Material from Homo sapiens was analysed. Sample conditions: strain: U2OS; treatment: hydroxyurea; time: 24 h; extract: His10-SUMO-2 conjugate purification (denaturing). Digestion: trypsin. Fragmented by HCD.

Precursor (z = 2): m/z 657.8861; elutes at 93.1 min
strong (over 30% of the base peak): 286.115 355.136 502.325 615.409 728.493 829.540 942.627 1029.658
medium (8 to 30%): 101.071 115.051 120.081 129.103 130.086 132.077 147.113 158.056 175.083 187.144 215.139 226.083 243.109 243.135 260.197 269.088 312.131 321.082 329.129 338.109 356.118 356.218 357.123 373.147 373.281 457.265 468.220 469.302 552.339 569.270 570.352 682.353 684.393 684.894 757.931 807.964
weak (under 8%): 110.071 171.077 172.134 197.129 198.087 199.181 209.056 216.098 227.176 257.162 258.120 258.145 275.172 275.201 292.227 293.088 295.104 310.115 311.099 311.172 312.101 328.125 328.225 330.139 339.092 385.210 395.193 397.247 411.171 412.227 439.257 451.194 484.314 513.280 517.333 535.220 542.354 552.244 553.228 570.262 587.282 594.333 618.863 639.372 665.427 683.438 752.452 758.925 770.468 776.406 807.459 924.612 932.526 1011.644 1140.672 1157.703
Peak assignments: Q immonium = 101.071; y1-H2O = 129.103; y1-NH3 = 130.086; y1 = 147.113; b1 = 158.056; int(LT-CO) = 187.144; int(LT-H2O) = 197.129; int(QS-H2O) = 198.087; int(LI-CO) = 199.181; int(LT) = 215.139; int(QS) = 216.098; int(LI) = 227.176; int(IE) = 243.135; a2 = 258.120; y2 = 260.197; b2-NH3 = 269.088; b2 = 286.115; int(LTL) = 328.225; b3-H2O = 355.136; b3-NH3 = 356.118; int(LIE) = 356.218; b3 = 373.147; y3 = 373.281; int(TLIE) = 457.265; b4-H2O = 468.220; int(LIEL) = 469.302; y4-H2O = 484.314; y4 = 502.325; b5-H2O = 569.270; y10-H2O²⁺ = 570.352; b5 = 587.282; y5 = 615.409; b6-H2O = 682.353; y6 = 728.493; y7 = 829.540; y8-H2O = 924.612; y8 = 942.627; y9-H2O = 1011.644; y9 = 1029.658
Top hit: (+43.01)-NQSLTLIELLK 99%
PTMs: carbamylation on the N-terminus; Calculated mass: 1313.7555 Da; Precursor error: +1.7 ppm; From protein: Zinc finger protein 644 (ZNF644, Q9H582); Position in protein: 1166-1176; Organism: Homo sapiens; Precursor neutral mass: 1313.758 Da; Order taken from the database: none